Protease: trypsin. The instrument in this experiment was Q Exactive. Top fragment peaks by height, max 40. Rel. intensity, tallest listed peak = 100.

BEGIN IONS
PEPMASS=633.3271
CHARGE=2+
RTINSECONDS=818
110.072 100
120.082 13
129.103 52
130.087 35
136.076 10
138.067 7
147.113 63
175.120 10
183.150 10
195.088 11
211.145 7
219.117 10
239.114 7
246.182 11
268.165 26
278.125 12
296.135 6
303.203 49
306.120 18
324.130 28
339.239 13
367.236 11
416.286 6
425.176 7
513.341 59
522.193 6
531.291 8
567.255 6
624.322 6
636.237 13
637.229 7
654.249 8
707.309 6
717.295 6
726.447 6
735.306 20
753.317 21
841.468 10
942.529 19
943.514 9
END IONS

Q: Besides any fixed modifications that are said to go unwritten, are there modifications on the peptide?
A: No modification to report.

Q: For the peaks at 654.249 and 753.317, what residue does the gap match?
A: The peaks are 99.068 apart, matching valine (V) with residue mass 99.068.

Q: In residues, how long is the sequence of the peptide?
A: It has 12 residues.

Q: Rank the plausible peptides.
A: EGHTDNVPIGVK
Probability correct: 99%
Close rivals: none in contention

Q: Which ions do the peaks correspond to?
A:
- y1 +K, 147.113
- y2 +V, 246.182
- y3 +G, 303.203
- y4 +I, 416.286
- y5 +P, 513.341
- y7 +NV, 726.447
- y9 +TD, 942.529
- b3 +EGH, 324.130
- b4 +T, 425.176
- b6 +DN, 654.249
- b7 +V, 753.317
- y1-H2O, 129.103
- y1-NH3, 130.087
- y10-H2O++, 531.291
- b3-H2O, 306.120
- b5-H2O, 522.193
- b6-H2O, 636.237
- b6-NH3, 637.229
- b7-H2O, 735.306
- a3, 296.135
- prec-H2O++, 624.322
- int. PI-CO, 183.150
- int. GH, 195.088
- int. PI, 211.145
- int. HT, 239.114
- int. PIG, 268.165
- int. VPIG, 367.236
- imm. H, 110.072